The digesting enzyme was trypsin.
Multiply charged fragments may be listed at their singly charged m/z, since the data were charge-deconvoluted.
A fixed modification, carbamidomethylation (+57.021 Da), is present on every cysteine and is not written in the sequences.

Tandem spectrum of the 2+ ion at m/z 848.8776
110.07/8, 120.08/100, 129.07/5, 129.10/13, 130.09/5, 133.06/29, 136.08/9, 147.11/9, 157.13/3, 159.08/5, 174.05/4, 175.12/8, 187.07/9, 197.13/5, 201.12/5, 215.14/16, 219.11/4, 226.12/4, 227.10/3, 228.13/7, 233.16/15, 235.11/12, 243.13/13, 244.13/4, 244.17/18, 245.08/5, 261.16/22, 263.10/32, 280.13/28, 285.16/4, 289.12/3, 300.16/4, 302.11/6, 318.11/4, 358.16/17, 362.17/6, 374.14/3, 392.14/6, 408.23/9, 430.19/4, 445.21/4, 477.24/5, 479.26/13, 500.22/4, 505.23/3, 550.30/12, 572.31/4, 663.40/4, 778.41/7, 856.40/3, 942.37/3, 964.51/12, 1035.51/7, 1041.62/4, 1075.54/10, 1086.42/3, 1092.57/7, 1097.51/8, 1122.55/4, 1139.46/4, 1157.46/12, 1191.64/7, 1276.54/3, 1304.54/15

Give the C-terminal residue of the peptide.
Asparagine [N].

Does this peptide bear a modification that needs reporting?
No, none.

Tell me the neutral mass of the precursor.
(m/z − 1.00728) × 2 = 1695.741 Da.

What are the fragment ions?
ion	m/z
y1	133.06
y2	280.13
b2	187.07
b3	318.11
b8	942.37
b10	1086.42
b11	1157.46
b12	1304.54
y2-NH3	263.10
b11-H2O	1139.46
a2	159.08
a12	1276.54
internal-AF	219.11
internal-FL-CO	233.16
internal-FL	261.16
internal-FLF	408.23
H immonium	110.07
F immonium	120.08

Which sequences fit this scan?
GEMMDLQHGSAFLFN (very high)

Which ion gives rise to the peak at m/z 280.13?
The signal at m/z 280.13 corresponds to y2, namely the last 2 residues (FN), charge 1+.